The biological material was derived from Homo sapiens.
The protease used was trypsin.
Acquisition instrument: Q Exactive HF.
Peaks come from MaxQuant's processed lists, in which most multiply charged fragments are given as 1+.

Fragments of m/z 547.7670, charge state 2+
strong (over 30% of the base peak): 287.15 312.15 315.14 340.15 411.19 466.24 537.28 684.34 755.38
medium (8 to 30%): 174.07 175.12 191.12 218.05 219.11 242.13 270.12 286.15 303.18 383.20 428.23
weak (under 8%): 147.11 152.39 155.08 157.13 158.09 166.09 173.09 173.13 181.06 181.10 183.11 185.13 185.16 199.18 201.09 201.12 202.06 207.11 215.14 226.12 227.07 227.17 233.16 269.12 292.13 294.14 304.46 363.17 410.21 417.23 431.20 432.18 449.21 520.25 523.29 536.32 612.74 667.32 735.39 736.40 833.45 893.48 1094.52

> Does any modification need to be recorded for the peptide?
Yes, cyclisation to pyroglutamate on the N-terminus.

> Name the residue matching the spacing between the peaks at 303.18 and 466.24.
gap=163.06; residue=tyrosine (Y); residue mass=163.06

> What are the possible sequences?
(-17.03)-QDIAFAYQR, probability 99%

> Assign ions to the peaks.
157.13,IA-CO internal
158.09,y1-NH3
175.12,y1
185.13,IA internal
191.12,AF-CO internal
219.11,AF internal
227.07,b2
286.15,y2-NH3
292.13,YQ internal
303.18,y2
312.15,a3
340.15,b3
363.17,AYQ internal
411.19,b4
449.21,y3-NH3
466.24,y3
520.25,y4-NH3
537.28,y4
667.32,y5-NH3
684.34,y5
755.38,y6
1094.52,parent

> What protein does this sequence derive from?
Annexin A2 (ANXA2, P07355), residues 69 to 77.

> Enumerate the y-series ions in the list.
y1, y2, y3, y4, y5 and y6.

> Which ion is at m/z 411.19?
The ion at m/z 411.19 is b4, corresponding to the first 4 residues (QDIA), charge 1+.